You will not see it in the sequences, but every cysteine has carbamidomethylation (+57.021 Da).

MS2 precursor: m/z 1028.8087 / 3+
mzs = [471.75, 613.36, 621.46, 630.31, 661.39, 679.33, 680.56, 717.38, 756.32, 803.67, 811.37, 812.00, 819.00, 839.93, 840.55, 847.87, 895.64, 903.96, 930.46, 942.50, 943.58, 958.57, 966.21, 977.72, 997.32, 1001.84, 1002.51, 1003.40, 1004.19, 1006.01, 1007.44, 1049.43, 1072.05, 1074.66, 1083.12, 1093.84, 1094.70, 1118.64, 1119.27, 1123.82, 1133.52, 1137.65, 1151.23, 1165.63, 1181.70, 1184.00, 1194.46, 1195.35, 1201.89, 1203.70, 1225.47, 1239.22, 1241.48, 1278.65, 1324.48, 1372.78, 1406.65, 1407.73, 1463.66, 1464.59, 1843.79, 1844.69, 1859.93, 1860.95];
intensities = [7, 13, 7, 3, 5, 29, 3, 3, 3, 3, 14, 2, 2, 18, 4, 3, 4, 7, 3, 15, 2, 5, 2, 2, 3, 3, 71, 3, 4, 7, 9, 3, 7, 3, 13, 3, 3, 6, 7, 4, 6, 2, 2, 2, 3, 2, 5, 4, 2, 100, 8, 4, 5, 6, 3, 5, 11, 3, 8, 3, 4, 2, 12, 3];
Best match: none found
Neutral mass: 3083.404 Da

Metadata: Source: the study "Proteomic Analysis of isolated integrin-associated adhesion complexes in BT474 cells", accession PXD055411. Source organism: Homo sapiens. Recorded for this sample: strain: BT474; material: isolated integrin-associated adhesion complexes. For these measurements the instrument was LTQ FT. MS2 resolution: low (0.5 m/z tolerance).